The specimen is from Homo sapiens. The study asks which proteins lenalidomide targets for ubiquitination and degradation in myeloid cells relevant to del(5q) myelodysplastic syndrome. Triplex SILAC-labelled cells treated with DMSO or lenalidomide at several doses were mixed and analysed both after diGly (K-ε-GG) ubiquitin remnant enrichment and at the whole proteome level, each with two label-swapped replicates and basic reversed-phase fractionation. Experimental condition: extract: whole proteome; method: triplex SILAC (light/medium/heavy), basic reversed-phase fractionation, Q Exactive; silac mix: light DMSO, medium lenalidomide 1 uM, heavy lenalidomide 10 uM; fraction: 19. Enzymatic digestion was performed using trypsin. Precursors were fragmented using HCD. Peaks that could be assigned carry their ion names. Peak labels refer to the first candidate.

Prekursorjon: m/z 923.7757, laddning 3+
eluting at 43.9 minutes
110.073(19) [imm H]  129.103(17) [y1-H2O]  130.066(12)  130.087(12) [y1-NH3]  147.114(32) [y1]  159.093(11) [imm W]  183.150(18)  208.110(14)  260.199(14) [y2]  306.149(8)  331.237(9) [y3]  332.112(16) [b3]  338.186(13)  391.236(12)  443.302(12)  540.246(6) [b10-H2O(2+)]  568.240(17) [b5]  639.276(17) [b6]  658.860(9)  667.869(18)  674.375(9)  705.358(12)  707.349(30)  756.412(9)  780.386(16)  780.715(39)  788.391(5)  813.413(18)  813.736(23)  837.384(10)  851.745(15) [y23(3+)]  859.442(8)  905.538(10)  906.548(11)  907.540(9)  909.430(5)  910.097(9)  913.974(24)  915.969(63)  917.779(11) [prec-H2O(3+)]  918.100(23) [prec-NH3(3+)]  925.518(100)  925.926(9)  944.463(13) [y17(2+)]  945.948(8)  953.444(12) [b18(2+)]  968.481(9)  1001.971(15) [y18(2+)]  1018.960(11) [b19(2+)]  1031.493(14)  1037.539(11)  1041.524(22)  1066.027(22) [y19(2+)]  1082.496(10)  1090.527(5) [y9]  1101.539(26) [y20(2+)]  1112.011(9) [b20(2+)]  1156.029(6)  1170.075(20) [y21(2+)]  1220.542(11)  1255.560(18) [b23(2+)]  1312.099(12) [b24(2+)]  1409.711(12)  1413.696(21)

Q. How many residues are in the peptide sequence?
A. Residue count: 25.

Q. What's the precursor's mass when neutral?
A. Computed: 2768.305 Da. Method: (m/z − 1.00728) × 3.

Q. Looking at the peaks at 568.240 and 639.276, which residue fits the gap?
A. The peaks are 71.036 apart, matching alanine (A) with residue mass 71.037.

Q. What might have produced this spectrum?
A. TDDVHAKDNTRPGANSPEMWSEAIK
Estimated confidence: near certain